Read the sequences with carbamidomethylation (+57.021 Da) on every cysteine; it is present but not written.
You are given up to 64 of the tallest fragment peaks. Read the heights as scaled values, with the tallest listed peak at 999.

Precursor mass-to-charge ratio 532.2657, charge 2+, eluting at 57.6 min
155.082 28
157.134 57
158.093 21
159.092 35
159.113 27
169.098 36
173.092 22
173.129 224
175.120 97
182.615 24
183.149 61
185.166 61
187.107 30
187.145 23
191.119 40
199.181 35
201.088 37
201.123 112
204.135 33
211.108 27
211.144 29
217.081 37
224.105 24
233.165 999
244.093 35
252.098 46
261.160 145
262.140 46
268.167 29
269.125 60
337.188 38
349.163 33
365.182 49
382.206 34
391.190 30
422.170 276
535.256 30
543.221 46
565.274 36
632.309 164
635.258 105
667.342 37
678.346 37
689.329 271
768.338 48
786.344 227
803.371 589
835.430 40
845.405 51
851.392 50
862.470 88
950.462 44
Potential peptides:
- FINGPLCDK: 0.99
Elemental formula: C47H74N12O14S; Monoisotopic mass: 1062.5168 Da; Intensity explained: 62%; Neutral mass: 1062.517 Da; Residues whose order the peaks leave open: F1-I2, D8-K9
Peak annotations: 155.082 (int(GP)), 183.149 (int(PL-CO)), 211.144 (int(PL)), 233.165 (a2), 261.160 (b2), 262.140 (y2), 268.167 (int(GPL)), 269.125 (int(NGP)), 382.206 (int(INGP)), 422.170 (y3), 535.256 (y4), 632.309 (y5), 689.329 (y6), 786.344 (y7-NH3), 803.371 (y7)

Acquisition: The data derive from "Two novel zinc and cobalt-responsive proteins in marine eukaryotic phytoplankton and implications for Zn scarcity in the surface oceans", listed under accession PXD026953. Sample details: organism: Thalassiosira pseudonana; strain: CCMP1335; material: whole cells; treatment: cobalt added (no zinc); time: log phase; medium: EDTA-buffered trace metal seawater medium. Digestion: trypsin. The data come from Q Exactive.